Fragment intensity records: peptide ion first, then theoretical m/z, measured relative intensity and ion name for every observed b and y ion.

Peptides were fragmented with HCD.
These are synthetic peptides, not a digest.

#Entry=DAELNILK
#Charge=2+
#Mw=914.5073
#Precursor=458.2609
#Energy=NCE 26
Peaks
147.11/17 <y(1)>
187.07/55 <b(2)>
260.20/19 <y(2)>
316.11/18 <b(3)>
373.28/7 <y(3)>
400.75/3 <y(7)^2>
429.20/2 <b(4)>
487.32/24 <y(4)>
543.24/3 <b(5)>
600.41/69 <y(5)>
656.33/4 <b(6)>
729.45/100 <y(6)>
800.49/3 <y(7)>

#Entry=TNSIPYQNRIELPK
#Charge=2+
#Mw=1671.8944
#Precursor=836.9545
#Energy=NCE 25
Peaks
147.11/2 <y(1)>
216.10/14 <b(2)>
244.17/70 <y(2)>
303.13/34 <b(3)>
357.25/17 <y(3)>
416.21/8 <b(4)>
486.29/3 <y(4)>
599.38/2 <y(5)>
629.35/57 <y(10)^2>
658.83/6 <b(11)^2>
685.89/8 <y(11)^2>
715.38/4 <b(12)^2>
729.41/12 <y(12)^2>
755.48/2 <y(6)>
763.90/3 <b(13)^2>
786.43/3 <y(13)^2>
869.52/4 <y(7)>
997.58/4 <y(8)>
1074.53/1 <b(9)>
1160.64/4 <y(9)>
1187.62/4 <b(10)>
1257.69/100 <y(10)>
1316.66/18 <b(11)>
1370.78/1 <y(11)>
1429.74/49 <b(12)>
1457.81/3 <y(12)>

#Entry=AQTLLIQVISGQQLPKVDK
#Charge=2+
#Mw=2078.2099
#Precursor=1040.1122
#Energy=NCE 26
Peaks
527.32/40 <b(5)>
586.36/100 <y(5)>
640.40/40 <b(6)>
867.53/40 <b(8)>
940.56/20 <y(17)^2>
980.61/20 <b(9)>
1012.58/40 <y(9)>
1099.61/60 <y(10)>
1212.69/60 <y(11)>
1311.76/40 <y(12)>
1439.82/40 <y(13)>

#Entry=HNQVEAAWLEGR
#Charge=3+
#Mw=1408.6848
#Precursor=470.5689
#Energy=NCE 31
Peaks
175.12/10 <y(1)>
190.59/1 <b(3)^2>
232.14/38 <y(2)>
237.64/3 <y(4)^2>
240.12/6 <b(4)^2>
252.11/17 <b(2)>
304.64/12 <b(5)^2>
330.68/6 <y(5)^2>
340.16/14 <b(6)^2>
361.18/58 <y(3)>
380.17/34 <b(3)>
468.72/2 <b(8)^2>
474.27/100 <y(4)>
479.24/33 <b(4)>
608.28/45 <b(5)>
660.35/75 <y(5)>
679.32/45 <b(6)>
731.38/23 <y(6)>
750.35/46 <b(7)>
802.42/20 <y(7)>
931.46/4 <y(8)>
936.43/9 <b(8)>

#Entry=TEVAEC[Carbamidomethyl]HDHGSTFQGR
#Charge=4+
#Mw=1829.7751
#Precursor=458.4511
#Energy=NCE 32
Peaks
175.12/22 <y(1)>
231.10/79 <b(2)>
232.14/33 <y(2)>
330.17/8 <b(3)>
360.20/71 <y(3)>
434.52/5 <y(11)^3>
445.22/14 <y(8)^2>
477.53/5 <y(12)^3>
501.21/20 <y(13)^3>
502.73/9 <y(9)^2>
507.27/38 <y(4)>
534.24/10 <y(14)^3>
568.72/5 <b(10)^2>
571.26/43 <y(10)^2>
608.32/22 <y(5)>
651.28/43 <y(11)^2>
695.35/16 <y(6)>
715.80/47 <y(12)^2>
751.32/100 <y(13)^2>
752.37/42 <y(7)>
827.34/3 <b(7)>
889.43/28 <y(8)>
1004.45/12 <y(9)>
1141.51/3 <y(10)>

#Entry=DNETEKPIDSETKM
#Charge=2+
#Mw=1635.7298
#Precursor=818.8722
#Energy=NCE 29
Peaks
150.06/4 <y(1)>
230.08/58 <b(2)>
278.15/77 <y(2)>
359.12/54 <b(3)>
379.20/62 <y(3)>
460.17/29 <b(4)>
464.22/1 <b(8)^2>
508.24/6 <y(4)>
521.74/1 <b(9)^2>
524.77/5 <y(9)^2>
589.21/28 <b(5)>
595.28/53 <y(5)>
629.78/2 <b(11)^2>
639.82/21 <y(11)^2>
680.30/4 <b(12)^2>
704.34/16 <y(12)^2>
710.30/20 <y(6)>
717.30/9 <b(6)>
744.35/10 <b(13)^2>
761.36/42 <y(13)^2>
814.36/3 <b(7)>
823.39/4 <y(7)>
920.44/100 <y(8)>
927.44/13 <b(8)>
1042.47/27 <b(9)>
1048.53/25 <y(9)>
1177.58/11 <y(10)>
1258.54/13 <b(11)>
1278.62/5 <y(11)>
1359.59/2 <b(12)>

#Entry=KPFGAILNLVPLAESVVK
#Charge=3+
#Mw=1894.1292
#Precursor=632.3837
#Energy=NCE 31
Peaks
147.11/2 <y(1)>
246.18/2 <y(2)>
421.25/7 <b(8)^2>
421.75/32 <y(8)^2>
432.28/4 <y(4)>
477.79/5 <b(9)^2>
501.28/2 <b(5)>
561.32/3 <y(5)>
614.37/8 <b(6)>
632.36/15 <y(6)>
727.45/7 <b(7)>
745.45/6 <y(7)>
825.48/2 <b(16)^2>
841.49/35 <b(8)>
842.50/100 <y(8)>
941.57/4 <y(9)>
954.58/31 <b(9)>
1053.65/9 <b(10)>
1054.65/7 <y(10)>

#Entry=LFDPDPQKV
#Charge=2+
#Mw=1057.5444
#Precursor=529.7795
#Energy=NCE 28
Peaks
118.09/2 <y(1)>
246.18/11 <y(2)>
261.16/33 <b(2)>
342.19/10 <y(6)^2>
374.24/1 <y(3)>
376.19/32 <b(3)>
399.70/4 <y(7)^2>
471.29/54 <y(4)>
473.24/1 <b(4)>
586.32/7 <y(5)>
588.27/3 <b(5)>
683.37/100 <y(6)>
798.40/62 <y(7)>
813.38/5 <b(7)>
945.47/19 <y(8)>

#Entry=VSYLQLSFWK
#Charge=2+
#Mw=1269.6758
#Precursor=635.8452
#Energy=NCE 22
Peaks
147.11/24 <y(1)>
187.11/52 <b(2)>
333.19/21 <y(2)>
350.17/35 <b(3)>
404.72/3 <y(6)^2>
461.26/4 <y(7)^2>
463.26/26 <b(4)>
480.26/26 <y(3)>
542.79/78 <y(8)^2>
567.29/60 <y(4)>
586.31/15 <y(9)^2>
591.31/18 <b(5)>
680.38/58 <y(5)>
704.40/16 <b(6)>
791.43/13 <b(7)>
808.44/100 <y(6)>
921.52/67 <y(7)>
938.50/5 <b(8)>
1084.58/68 <y(8)>
1124.58/7 <b(9)>
1171.61/41 <y(9)>

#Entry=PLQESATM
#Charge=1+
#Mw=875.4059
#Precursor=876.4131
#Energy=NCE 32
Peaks
211.14/32 <b(2)>
251.11/10 <y(2)>
339.20/100 <b(3)>
468.25/56 <b(4)>
555.28/23 <b(5)>
626.31/12 <b(6)>
666.28/6 <y(6)>
727.36/7 <b(7)>

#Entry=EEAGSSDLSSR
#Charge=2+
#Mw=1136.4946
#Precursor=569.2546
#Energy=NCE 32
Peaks
175.12/7 <y(1)>
259.09/36 <b(2)>
262.15/12 <y(2)>
330.13/3 <b(3)>
332.67/1 <y(6)^2>
349.18/40 <y(3)>
376.18/3 <y(7)^2>
404.69/1 <y(8)^2>
440.21/2 <y(9)^2>
462.27/53 <y(4)>
577.29/40 <y(5)>
664.33/77 <y(6)>
751.36/47 <y(7)>
808.38/91 <y(8)>
879.42/100 <y(9)>
1008.46/3 <y(10)>

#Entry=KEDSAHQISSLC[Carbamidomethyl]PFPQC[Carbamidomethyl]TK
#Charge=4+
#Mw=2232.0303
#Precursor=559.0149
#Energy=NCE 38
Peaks
147.11/12 <y(1)>
248.16/5 <y(2)>
258.14/4 <b(2)>
266.12/3 <b(5)^2>
317.15/8 <y(5)^2>
334.65/3 <b(6)^2>
373.17/1 <b(3)>
398.68/33 <b(7)^2>
408.19/31 <y(3)>
455.22/18 <b(8)^2>
498.74/11 <b(9)^2>
519.23/11 <y(8)^2>
531.24/2 <b(5)>
534.25/7 <b(14)^3>
536.25/7 <y(4)>
542.26/19 <b(10)^2>
598.80/8 <b(11)^2>
633.30/100 <y(5)>
668.30/15 <b(6)>
678.81/1 <b(12)^2>
780.37/6 <y(6)>
796.36/8 <b(7)>
877.42/12 <y(7)>
909.44/7 <b(8)>
996.47/1 <b(9)>
1083.51/5 <b(10)>
1196.59/4 <b(11)>

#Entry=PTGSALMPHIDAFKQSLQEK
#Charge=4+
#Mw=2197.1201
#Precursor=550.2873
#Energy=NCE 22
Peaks
514.28/75 <y(13)^3>
527.28/50 <b(6)>
667.35/100 <y(18)^3>
701.03/50 <y(19)^3>
770.91/100 <y(13)^2>